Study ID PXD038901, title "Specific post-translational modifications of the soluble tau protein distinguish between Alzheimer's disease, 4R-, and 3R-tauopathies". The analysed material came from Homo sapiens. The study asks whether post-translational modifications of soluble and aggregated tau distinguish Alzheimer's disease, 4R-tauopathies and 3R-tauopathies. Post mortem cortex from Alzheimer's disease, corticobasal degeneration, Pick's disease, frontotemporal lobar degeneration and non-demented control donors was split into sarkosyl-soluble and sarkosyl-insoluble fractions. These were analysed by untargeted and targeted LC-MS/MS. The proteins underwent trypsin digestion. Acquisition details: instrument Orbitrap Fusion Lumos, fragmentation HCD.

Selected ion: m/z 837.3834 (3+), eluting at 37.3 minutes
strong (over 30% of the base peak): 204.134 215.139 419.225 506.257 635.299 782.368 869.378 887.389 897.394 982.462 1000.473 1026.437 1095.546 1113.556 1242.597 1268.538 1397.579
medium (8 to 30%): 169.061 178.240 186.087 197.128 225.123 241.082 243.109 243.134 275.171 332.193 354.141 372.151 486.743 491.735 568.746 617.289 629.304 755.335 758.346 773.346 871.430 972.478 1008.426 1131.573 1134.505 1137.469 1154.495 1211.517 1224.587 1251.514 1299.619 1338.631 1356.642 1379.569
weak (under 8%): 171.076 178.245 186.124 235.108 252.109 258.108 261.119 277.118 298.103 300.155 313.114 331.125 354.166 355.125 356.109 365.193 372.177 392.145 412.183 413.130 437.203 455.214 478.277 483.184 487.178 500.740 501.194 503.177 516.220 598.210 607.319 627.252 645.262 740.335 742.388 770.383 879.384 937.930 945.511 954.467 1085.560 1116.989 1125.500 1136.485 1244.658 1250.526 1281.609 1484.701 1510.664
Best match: EIETYHNLLEGGQEDFESSGAGK
Confidence in the match: 99%
Chemical formula: C107H160N28O42 | Calculated monoisotopic mass: 2509.1245 Da | Precursor error: +1.5 ppm | Bond coverage: 19 of 22 | Protein: Keratin, type I cytoskeletal 9 (KRT9, P35527) | Protein positions: 450-472 | Protein's organism: Homo sapiens | Neutral mass: 2509.128 Da | Stretches of unproven order: E1-I2, T4-Y5, G22-K23
Peaks accounted for: 897.39: y9; 1026.44: y10; 506.26: y6; 1000.47: b8; 215.14: a2; 982.46: b8-H2O; 782.37: y8; 635.30: y7; 1268.54: y13; 1113.56: b9; 869.38: b7-H2O; 1242.60: b10; 1095.55: b9-H2O; 419.23: y5; 887.39: b7; 1397.58: y14; 204.13: y2; 1224.59: b10-H2O; 332.19: y4; 243.13: b2; 1211.52: y12; 243.11: GGQ internal; 1008.43: y10-H2O; 1356.64: b12; 568.75: y11-H2O++; 1137.47: y11-NH3; 186.09: GQ internal; 1154.50: y11; 275.17: y3; 617.29: y7-H2O; 1379.57: y14-H2O; 1251.51: y13-NH3; 225.12: b2-H2O; 1134.51: y21++; 491.74: b8-H2O++; 1299.62: b11; 372.15: EGGQ internal; 773.35: b6; 972.48: a8; 755.34: b6-H2O; 1338.63: b12-H2O; 354.17: b3-H2O; 1281.61: b11-H2O; 258.11: QE internal; 879.38: y9-H2O; 455.21: b4-H2O; 1125.50: y21-H2O++; 277.12: FE internal; 252.11: HN internal; 1510.66: y15; 937.93: y18++; 1250.53: y13-H2O; 478.28: HNLL internal; 392.15: EDF internal; 186.12: y2-H2O; 372.18: b3; 365.19: HNL internal; 1484.70: b13; 1085.56: a9; 300.16: LEG internal; 500.74: b8++; 516.22: TYHN internal; 1136.49: y11-H2O